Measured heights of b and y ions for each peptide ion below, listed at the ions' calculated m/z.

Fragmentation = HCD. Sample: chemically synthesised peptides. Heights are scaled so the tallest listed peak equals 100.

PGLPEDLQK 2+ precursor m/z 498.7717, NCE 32
> 147.1128;40.5 = y1
> 155.0815;100.0 = b2
> 268.1656;25.7 = b3
> 275.1714;6.8 = y2
> 365.1925;4.9 = y6++
> 388.2554;4.2 = y3
> 494.2609;3.8 = b5
> 503.2824;4.9 = y4
> 609.2878;4.9 = b6
> 632.3250;2.5 = y5
> 722.3719;0.8 = b7
> 729.3777;30.0 = y6
> 842.4618;2.6 = y7
> 850.4305;0.6 = b8
> 899.4833;3.7 = y8

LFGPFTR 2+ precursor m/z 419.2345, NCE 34
> 175.1190;17.9 = y1
> 260.6476;10.1 = y4++
> 261.1598;6.1 = b2
> 276.1666;3.9 = y2
> 318.1812;0.9 = b3
> 423.2350;11.0 = y3
> 520.2878;16.0 = y4
> 577.3093;100.0 = y5
> 724.3777;39.0 = y6

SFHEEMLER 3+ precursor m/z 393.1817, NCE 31
> 175.1190;100.0 = y1
> 209.1264;7.3 = y3++
> 235.1077;8.0 = b2
> 274.6467;0.7 = y4++
> 304.1616;35.1 = y2
> 315.6295;3.2 = b5++
> 372.1666;6.9 = b3
> 417.2456;56.7 = y3
> 472.2187;14.4 = y7++
> 501.2092;11.2 = b4
> 502.2131;4.4 = b8++
> 548.2861;10.9 = y4
> 630.2518;30.7 = b5
> 677.3287;2.5 = y5
> 761.2923;5.0 = b6
> 806.3713;7.6 = y6
> 874.3763;0.2 = b7

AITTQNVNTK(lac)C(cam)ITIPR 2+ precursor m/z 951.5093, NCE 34
> 175.1190;45.1 = y1
> 185.1284;24.0 = b2
> 272.1717;100.0 = y2
> 286.1761;14.3 = b3
> 385.2558;19.0 = y3
> 486.3035;30.7 = y4
> 515.2824;5.6 = b5
> 599.3875;13.4 = y5
> 629.3253;6.9 = b6
> 728.3937;5.8 = b7
> 1387.7362;12.6 = y11

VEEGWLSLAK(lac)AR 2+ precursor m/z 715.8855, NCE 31
> 175.1190;53.4 = y1
> 229.1183;51.7 = b2
> 246.1561;42.0 = y2
> 358.1609;44.5 = b3
> 415.1823;10.9 = b4
> 446.2722;51.4 = y3
> 517.3093;31.2 = y4
> 601.2617;25.1 = b5
> 717.4254;100.0 = y6
> 830.5094;52.9 = y7
> 1016.5887;21.2 = y8
> 1073.6102;28.5 = y9
> 1202.6528;40.2 = y10

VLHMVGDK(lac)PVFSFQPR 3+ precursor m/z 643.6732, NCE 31
> 175.1190;24.3 = y1
> 213.1598;3.5 = b2
> 241.1332;1.2 = b4++
> 274.1530;9.9 = y4++
> 350.2187;16.6 = b3
> 376.6916;0.8 = b7++
> 400.2303;5.4 = y3
> 440.7374;2.1 = y7++
> 476.7497;9.3 = b8++
> 481.2592;15.0 = b4
> 489.2638;7.8 = y8++
> 525.2761;14.4 = b9++
> 547.2987;35.4 = y4
> 574.8102;1.2 = b10++
> 580.3276;16.1 = b5
> 634.3307;50.8 = y5
> 637.3490;11.7 = b6
> 691.8605;1.4 = b12++
> 752.3760;16.9 = b7
> 765.3947;1.0 = b13++
> 781.3992;100.0 = y6
> 829.4240;0.7 = b14++
> 880.4676;14.2 = y7
> 915.4720;0.8 = y15++
> 952.4921;44.8 = b8
> 977.5203;36.4 = y8
> 1049.5448;2.0 = b9
> 1148.6133;4.8 = b10
> 1177.6365;0.3 = y9

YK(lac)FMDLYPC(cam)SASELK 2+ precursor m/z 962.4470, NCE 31
> 147.1128;13.4 = y1
> 260.1969;10.8 = y2
> 364.1867;100.0 = b2
> 397.6893;7.6 = y7++
> 476.2715;13.5 = y4
> 511.2551;40.5 = b3
> 527.7473;4.3 = y9++
> 547.3086;6.7 = y5
> 634.3406;16.9 = y6
> 642.2956;6.4 = b4
> 757.3225;9.8 = b5
> 780.8573;1.3 = y13++
> 794.3713;0.6 = y7
> 870.4066;4.4 = b6
> 880.9153;2.1 = y14++
> 1033.4700;1.6 = b7
> 1054.4874;0.8 = y9
> 1377.5853;0.7 = b10
> 1413.6389;1.3 = y12

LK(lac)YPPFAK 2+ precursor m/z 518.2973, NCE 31
> 147.1128;100.0 = y1
> 218.1499;11.9 = y2
> 280.1656;1.6 = y5++
> 314.2074;28.0 = b2
> 336.1918;4.6 = b5++
> 365.2183;5.0 = y3
> 461.7553;4.5 = y7++
> 462.2711;14.8 = y4
> 477.2708;8.2 = b3
> 559.3239;45.1 = y5
> 574.3235;8.4 = b4
> 671.3763;2.2 = b5
> 722.3872;26.0 = y6
> 818.4447;2.2 = b6
> 922.5033;6.2 = y7

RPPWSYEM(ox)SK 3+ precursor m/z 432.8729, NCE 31
> 127.5842;1.3 = b2++
> 147.1128;55.7 = y1
> 234.1448;29.2 = y2
> 254.1611;100.0 = b2
> 269.1502;5.5 = b4++
> 312.6663;11.8 = b5++
> 337.1467;9.8 = y5++
> 351.2139;14.5 = b3
> 380.6627;3.9 = y6++
> 381.1802;26.6 = y3
> 458.7192;0.8 = b7++
> 510.2228;29.7 = y4
> 522.2288;6.5 = y8++
> 537.2932;15.9 = b4
> 624.3253;20.7 = b5
> 673.2861;26.7 = y5
> 760.3182;40.8 = y6
> 787.3886;1.0 = b6
> 946.3975;0.9 = y7